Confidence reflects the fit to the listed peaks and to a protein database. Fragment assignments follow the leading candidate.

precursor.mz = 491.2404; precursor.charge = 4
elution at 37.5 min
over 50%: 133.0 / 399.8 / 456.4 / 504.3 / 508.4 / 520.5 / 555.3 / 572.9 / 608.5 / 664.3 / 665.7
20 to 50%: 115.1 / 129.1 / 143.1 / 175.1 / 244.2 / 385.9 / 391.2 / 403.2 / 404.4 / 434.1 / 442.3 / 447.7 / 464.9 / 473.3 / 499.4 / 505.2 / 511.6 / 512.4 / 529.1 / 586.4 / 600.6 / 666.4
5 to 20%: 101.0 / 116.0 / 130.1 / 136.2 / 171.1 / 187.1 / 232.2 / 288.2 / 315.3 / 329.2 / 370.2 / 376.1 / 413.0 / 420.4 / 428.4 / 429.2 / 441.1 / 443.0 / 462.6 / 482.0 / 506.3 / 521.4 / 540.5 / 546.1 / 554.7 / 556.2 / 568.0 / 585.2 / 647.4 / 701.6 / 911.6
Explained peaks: y(1) (175.1), y(2) (232.2), y(4) (403.2), y(5) (504.3), y(6) (664.3), y(8)^2 (462.6), b(2) (244.2), b(7)^2 (399.8), b(8) (911.6), b(8)^2 (456.4), b(9)^2 (520.5), b(10)^2 (600.6), y(3)-NH3 (329.2), y(6)-NH3 (647.4), a(1) (101.0), y(5) 13C (505.2)
Sequence: KDNRGNLLQC(cam)VC(cam)TGNGR
Probability correct: 0.99
Also possible: nothing close
Modifications: carbamidomethylation on C10 and carbamidomethylation on C12
Elemental formula: C76H132N30O27S2
Calculated monoisotopic mass: 1960.9320 Da
Backbone bonds with an ion: 10 of 16
From protein: Fibronectin (Fn1, P11276)
Observed mass: 1960.932 Da

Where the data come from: Organism: Mus musculus. Digestion: trypsin. Fragment tolerance: 0.5 m/z.